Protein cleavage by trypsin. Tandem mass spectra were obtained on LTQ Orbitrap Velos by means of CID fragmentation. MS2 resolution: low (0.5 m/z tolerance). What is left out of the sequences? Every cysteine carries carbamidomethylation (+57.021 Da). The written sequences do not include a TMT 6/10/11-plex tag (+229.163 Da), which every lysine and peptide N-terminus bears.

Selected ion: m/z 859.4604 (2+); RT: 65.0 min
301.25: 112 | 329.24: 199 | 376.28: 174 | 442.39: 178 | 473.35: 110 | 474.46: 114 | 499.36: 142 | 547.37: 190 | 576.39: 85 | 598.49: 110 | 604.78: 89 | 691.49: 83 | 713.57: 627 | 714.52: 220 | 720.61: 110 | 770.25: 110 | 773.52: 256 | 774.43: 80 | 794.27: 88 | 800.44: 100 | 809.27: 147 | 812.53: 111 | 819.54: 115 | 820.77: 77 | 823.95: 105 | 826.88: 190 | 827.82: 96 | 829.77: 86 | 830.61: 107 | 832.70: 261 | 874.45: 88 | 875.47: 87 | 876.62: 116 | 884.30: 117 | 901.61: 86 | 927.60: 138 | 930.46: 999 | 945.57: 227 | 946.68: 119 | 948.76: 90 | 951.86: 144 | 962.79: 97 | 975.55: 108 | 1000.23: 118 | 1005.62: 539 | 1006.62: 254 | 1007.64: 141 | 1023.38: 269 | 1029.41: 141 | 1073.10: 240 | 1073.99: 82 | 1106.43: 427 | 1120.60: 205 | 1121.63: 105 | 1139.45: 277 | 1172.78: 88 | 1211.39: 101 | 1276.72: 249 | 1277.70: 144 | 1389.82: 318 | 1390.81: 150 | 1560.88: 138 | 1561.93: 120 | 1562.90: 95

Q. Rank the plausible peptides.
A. VIGVDMTPEMLQR
ID confidence: very high

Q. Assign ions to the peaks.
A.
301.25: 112 a1+ | 329.24: 199 b1+ | 376.28: 174 unknown | 442.39: 178 b2+ | 473.35: 110 unknown | 474.46: 114 unknown | 499.36: 142 b3+ | 547.37: 190 y4+ | 576.39: 85 unknown | 598.49: 110 b4+ | 604.78: 89 unknown | 691.49: 83 unknown | 713.57: 627 b5+ | 714.52: 220 b5+ iso1 | 720.61: 110 unknown | 770.25: 110 unknown | 773.52: 256 y6+ | 774.43: 80 y6+ iso1 | 794.27: 88 unknown | 800.44: 100 unknown | 809.27: 147 unknown | 812.53: 111 unknown | 819.54: 115 unknown | 820.77: 77 unknown | 823.95: 105 unknown | 826.88: 190 unknown | 827.82: 96 unknown | 829.77: 86 unknown | 830.61: 107 unknown | 832.70: 261 unknown | 874.45: 88 y7+ | 875.47: 87 unknown | 876.62: 116 unknown | 884.30: 117 unknown | 901.61: 86 unknown | 927.60: 138 b7-H2O+ | 930.46: 999 unknown | 945.57: 227 b7+ | 946.68: 119 b7+ iso1 | 948.76: 90 unknown | 951.86: 144 unknown | 962.79: 97 unknown | 975.55: 108 unknown | 1000.23: 118 unknown | 1005.62: 539 y8+ | 1006.62: 254 y8+ iso1 | 1007.64: 141 unknown | 1023.38: 269 unknown | 1029.41: 141 unknown | 1073.10: 240 unknown | 1073.99: 82 unknown | 1106.43: 427 unknown | 1120.60: 205 y9+ | 1121.63: 105 y9+ iso1 | 1139.45: 277 unknown | 1172.78: 88 unknown | 1211.39: 101 unknown | 1276.72: 249 y11+ | 1277.70: 144 y11+ iso1 | 1389.82: 318 y12+ | 1390.81: 150 y12+ iso1 | 1560.88: 138 unknown | 1561.93: 120 unknown | 1562.90: 95 unknown